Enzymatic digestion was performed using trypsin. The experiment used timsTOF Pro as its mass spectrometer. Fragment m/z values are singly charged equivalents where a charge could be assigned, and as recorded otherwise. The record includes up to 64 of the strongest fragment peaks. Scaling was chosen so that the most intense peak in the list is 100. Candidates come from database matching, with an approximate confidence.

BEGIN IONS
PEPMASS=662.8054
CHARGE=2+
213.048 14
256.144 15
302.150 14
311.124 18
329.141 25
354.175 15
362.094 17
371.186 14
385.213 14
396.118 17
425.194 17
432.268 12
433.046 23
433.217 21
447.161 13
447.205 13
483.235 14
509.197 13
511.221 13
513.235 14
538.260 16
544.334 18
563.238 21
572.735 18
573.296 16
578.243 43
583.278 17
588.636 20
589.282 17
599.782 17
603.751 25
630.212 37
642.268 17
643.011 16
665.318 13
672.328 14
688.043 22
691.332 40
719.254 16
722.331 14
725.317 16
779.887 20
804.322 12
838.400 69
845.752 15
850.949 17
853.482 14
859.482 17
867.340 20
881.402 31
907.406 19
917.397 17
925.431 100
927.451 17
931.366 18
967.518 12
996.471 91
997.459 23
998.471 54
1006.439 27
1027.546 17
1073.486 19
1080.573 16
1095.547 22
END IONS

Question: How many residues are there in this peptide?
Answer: Residue count: 11.

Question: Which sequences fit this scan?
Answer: DNVASFIGWC[Carbamidomethyl]R
ID confidence: 99%
Other candidates: none in contention

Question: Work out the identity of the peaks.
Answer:
mz,ion
213.048,b2-NH3+
329.141,b3+
578.243,y4+
691.332,y5+
838.400,y6+
907.406,y7-H2O+
925.431,y7+
996.471,y8+
1095.547,y9+